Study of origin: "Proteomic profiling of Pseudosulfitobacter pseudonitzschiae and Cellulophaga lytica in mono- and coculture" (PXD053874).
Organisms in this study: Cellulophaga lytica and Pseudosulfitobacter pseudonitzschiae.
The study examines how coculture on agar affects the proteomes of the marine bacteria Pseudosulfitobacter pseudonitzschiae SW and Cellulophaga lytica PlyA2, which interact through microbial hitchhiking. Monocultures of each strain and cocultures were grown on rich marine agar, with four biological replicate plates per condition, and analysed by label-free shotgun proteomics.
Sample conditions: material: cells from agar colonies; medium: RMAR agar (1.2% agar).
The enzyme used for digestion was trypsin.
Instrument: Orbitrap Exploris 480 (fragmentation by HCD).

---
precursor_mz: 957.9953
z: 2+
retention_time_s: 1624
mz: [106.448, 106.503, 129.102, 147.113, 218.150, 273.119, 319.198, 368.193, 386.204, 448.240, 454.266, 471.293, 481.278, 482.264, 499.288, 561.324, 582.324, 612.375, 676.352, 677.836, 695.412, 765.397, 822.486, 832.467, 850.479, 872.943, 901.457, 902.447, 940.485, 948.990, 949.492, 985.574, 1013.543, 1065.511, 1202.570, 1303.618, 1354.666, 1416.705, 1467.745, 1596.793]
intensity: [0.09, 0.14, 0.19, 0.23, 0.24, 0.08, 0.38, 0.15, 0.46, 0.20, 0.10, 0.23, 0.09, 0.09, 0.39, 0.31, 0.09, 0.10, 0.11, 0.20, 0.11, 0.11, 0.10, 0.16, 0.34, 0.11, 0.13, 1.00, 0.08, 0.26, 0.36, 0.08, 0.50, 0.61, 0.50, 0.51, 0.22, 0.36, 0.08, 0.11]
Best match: IGSQILTHYPEDIETAK - secure, 99%
Modifications: none | Precursor mass error: +1.4 ppm | Explained intensity: 94% | Backbone bonds with an ion: 14 of 16 | Neutral mass: 1913.976 Da
Fragment matches: y1 +K = 147.11, y2 +A = 218.15, y3 +T = 319.20, y4 +E = 448.24, y5 +I = 561.32, y6 +D = 676.35, y8 +PE = 902.45, y9 +Y = 1065.51, y10 +H = 1202.57, y11 +T = 1303.62, y12 +L = 1416.71, y13²⁺ +I = 765.40, y15²⁺ +SQ = 872.94, y16²⁺ +G = 901.46, b4 = 386.20, b5 +I = 499.29, b6 +L = 612.38, b8 +TH = 850.48, b9 +Y = 1013.54, b12 +PED = 1354.67, b12²⁺ = 677.84, b13 +I = 1467.75, b14 +E = 1596.79, y1-H2O = 129.10, b4-H2O = 368.19, b5-H2O = 481.28, b5-NH3 = 482.26, b7-H2O = 695.41, b8-H2O = 832.47, a5 = 471.29, a8 = 822.49, precursor-H2O²⁺ = 948.99, int. GSQ = 273.12, precursor-H2O²⁺ M+1 = 949.49